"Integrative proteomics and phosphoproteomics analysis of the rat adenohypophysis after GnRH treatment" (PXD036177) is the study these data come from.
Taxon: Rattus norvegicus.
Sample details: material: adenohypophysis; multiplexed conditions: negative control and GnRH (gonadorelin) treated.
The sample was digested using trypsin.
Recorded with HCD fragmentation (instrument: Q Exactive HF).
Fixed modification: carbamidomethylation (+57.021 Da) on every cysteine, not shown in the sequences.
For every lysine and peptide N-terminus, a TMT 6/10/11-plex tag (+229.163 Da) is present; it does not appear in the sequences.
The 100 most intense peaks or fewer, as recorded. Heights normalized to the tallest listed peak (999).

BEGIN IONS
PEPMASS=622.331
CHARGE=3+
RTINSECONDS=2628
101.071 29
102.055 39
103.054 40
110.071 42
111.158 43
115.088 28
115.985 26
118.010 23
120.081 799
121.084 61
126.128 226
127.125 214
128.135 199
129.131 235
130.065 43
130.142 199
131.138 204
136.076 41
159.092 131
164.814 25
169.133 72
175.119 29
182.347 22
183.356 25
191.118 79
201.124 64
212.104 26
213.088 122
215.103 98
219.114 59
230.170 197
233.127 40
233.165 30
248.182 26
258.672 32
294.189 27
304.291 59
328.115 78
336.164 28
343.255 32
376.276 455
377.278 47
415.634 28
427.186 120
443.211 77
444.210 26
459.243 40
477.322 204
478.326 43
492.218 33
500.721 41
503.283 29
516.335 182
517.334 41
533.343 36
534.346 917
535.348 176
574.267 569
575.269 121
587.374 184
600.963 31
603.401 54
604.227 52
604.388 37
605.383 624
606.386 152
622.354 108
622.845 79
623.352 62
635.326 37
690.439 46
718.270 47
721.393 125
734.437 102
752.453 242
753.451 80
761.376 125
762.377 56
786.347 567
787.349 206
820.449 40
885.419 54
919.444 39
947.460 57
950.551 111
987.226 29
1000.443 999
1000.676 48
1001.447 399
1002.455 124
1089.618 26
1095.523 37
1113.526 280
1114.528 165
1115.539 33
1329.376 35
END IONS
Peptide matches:
#1 DNDPDVDLFAGTK (0.99)
Mods: only the fixed ones | Theoretical neutral mass: 1863.9620 Da | Residues whose order the peaks leave open: D1-N2, P4-D5
Peak assignments:
376.276  y1
477.322  y2
534.346  y3
605.383  y4
752.453  y5
459.243  b2
574.267  b3
786.347  b5
885.419  b6
1000.443  b7
1113.526  b8
516.335  y3-H2O
258.672  y3-H2O^2
587.374  y4-H2O
294.189  y4-H2O^2
734.437  y5-H2O
1095.523  b8-H2O
191.118  internal FA-CO
213.088  internal DP
215.103  internal DV
219.114  internal FA
328.115  internal DPD
427.186  internal DPDV
443.211  internal DVDL
120.081  immonium F
230.170  intact tag
126.128  reporter
127.125  reporter
128.135  reporter
129.131  reporter
130.142  reporter
131.138  reporter
121.084  immonium F+i
377.278  y1+i
444.210  internal DVDL+i
478.326  y2+i
517.334  y3-H2O+i
535.348  y3+i
575.269  b3+i
606.386  y4+i
753.451  y5+i
787.349  b5+i
1001.447  b7+i
1002.455  b7+2i
1114.528  b8+i
1115.539  b8+2i